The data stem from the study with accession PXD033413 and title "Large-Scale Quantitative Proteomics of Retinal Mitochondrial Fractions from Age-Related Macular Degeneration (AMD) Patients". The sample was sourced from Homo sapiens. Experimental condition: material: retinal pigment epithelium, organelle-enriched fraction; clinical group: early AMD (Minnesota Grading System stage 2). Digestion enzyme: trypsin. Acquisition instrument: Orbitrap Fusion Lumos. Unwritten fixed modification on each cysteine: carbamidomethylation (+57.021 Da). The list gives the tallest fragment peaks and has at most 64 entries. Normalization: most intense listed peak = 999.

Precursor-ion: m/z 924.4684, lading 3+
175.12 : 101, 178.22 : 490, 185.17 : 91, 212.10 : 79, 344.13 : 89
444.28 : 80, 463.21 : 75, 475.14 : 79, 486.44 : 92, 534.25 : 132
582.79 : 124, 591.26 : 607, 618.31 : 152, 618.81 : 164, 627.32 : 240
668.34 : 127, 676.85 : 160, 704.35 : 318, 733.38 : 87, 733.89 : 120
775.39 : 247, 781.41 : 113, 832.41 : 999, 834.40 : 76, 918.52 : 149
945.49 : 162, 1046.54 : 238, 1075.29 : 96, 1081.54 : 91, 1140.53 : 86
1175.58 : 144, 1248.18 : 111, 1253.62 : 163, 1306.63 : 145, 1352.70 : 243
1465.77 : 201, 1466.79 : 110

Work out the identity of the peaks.
* 175.12 = y1 +R
* 463.21 = y3 +QC
* 534.25 = y4 +A
* 591.26 = y5 +G
* 704.35 = y6 +L
* 775.39 = y7 +A
* 832.41 = y8 +G
* 945.49 = y9 +L
* 1046.54 = y10 +T
* 1175.58 = y11 +E
* 1306.63 = y12 +M
* 781.41 = b7
* 1081.54 = b10 +TAQ
* 1253.62 = b12 +TA
* 627.32 = b12^2
* 1352.70 = b13 +V
* 676.85 = b13^2
* 1465.77 = b14 +L
* 733.38 = b14^2
* 582.79 = b11-H2O^2
* 618.31 = b12-H2O^2
* 618.81 = b12-NH3^2
* 668.34 = b13-NH3^2
* 185.17 = a2

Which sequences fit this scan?
#1 IVGCTHITAQTAVLMETLGALGAQCR (0.99)

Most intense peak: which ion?
The peak at m/z 832.41 is assigned to y8, which represents the last 8 residues (GALGAQCR), charge 1+.

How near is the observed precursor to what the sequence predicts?
From the calculated m/z, 924.4716, an error of -3.4 ppm follows.

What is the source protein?
Adenosylhomocysteinase 3 (AHCYL2, Q96HN2), residues 229 to 254.

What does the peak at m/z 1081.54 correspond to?
Identity of m/z 1081.54: b10 - the first 10 residues (IVGCTHITAQ), charge 1+.